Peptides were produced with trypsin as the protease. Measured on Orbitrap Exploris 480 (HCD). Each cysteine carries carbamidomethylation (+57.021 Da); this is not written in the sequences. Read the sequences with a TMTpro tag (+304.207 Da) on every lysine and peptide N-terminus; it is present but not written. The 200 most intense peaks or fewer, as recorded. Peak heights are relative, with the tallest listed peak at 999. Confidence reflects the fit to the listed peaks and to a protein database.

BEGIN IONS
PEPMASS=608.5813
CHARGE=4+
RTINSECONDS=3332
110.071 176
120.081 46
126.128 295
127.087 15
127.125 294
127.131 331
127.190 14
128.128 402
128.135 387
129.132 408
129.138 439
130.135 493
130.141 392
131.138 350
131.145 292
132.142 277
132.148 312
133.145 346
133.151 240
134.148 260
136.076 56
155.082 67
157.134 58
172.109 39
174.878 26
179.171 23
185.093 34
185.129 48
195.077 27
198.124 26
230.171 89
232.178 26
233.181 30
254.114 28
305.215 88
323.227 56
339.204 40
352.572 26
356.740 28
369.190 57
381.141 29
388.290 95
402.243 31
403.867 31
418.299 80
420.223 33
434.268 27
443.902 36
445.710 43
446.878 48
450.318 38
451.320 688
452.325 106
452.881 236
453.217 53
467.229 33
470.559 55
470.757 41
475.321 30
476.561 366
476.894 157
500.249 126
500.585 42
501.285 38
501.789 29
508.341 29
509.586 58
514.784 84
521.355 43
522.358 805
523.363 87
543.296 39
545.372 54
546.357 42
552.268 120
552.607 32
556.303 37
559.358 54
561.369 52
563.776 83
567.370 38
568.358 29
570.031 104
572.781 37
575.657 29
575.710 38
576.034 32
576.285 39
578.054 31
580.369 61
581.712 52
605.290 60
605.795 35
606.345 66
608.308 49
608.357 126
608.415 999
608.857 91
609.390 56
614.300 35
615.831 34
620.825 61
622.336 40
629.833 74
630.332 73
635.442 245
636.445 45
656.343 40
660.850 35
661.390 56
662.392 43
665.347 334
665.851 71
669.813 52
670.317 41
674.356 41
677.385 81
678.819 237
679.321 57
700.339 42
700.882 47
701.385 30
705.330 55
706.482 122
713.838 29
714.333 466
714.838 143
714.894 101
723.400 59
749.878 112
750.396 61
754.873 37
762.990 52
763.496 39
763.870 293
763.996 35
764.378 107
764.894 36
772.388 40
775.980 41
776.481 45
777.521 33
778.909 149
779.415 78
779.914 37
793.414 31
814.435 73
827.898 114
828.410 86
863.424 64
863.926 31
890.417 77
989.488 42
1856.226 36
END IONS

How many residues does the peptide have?
16 residues in total.

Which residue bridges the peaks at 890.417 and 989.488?
gap=99.071; residue=valine (V); residue mass=99.068

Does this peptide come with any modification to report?
Yes. Reportable: phosphorylation on S3.

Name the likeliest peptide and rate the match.
FRS[Phospho]DVHTEAVQAALAK
How sure: 99%

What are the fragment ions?
  110.071 imm(H)
  120.081 imm(F)
  126.128 reporter ion
  127.125 reporter ion
  127.131 reporter ion
  128.128 reporter ion
  128.135 reporter ion
  129.132 reporter ion
  129.138 reporter ion
  130.135 reporter ion
  130.141 reporter ion
  131.138 reporter ion
  131.145 reporter ion
  132.142 reporter ion
  132.148 reporter ion
  133.145 reporter ion
  133.151 reporter ion
  134.148 reporter ion
  157.134 AL-CO internal
  185.129 AL internal
  305.215 whole tag
  339.204 b(3)-H3PO4 2+
  445.710 b(4) 2+
  451.320 y(1)
  452.325 y(1) isotope
  452.881 b(8) 3+
  453.217 b(8) 3+ isotope
  467.229 VHTE internal
  476.561 b(9) 3+
  476.894 b(9) 3+ isotope
  509.586 b(10) 3+
  514.784 b(6)-H3PO4 2+
  522.358 y(2)
  523.363 y(2) isotope
  552.268 b(11) 3+
  552.607 b(11) 3+ isotope
  563.776 b(6) 2+
  605.290 b(7)-H2O 2+
  605.795 b(7)-H2O 2+ isotope
  614.300 b(7) 2+
  629.833 b(8)-H3PO4 2+
  630.332 b(8)-H3PO4 2+ isotope
  635.442 y(3)
  636.445 y(3) isotope
  665.347 b(9)-H3PO4 2+
  665.851 b(9)-H3PO4 2+ isotope
  669.813 b(8)-H2O 2+
  670.317 b(8)-H2O 2+ isotope
  678.819 b(8) 2+
  679.321 b(8) 2+ isotope
  705.330 b(9)-H2O 2+
  706.482 y(4)
  714.333 b(9) 2+
  714.838 b(9) 2+ isotope
  714.894 b(10)-H3PO4 2+
  754.873 b(10)-H2O 2+
  763.870 b(10) 2+
  764.378 b(10) 2+ isotope
  777.521 y(5)
  778.909 b(11)-H3PO4 2+
  779.415 b(11)-H3PO4 2+ isotope
  779.914 b(11)-H3PO4 2+ 2nd isotope
  814.435 b(12)-H3PO4 2+
  827.898 b(11) 2+
  863.424 b(12) 2+
  863.926 b(12) 2+ isotope
  890.417 b(4)
  989.488 b(5)

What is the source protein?
Disco-interacting protein 2 homolog A (DIP2A, Q14689), residues 92 to 107.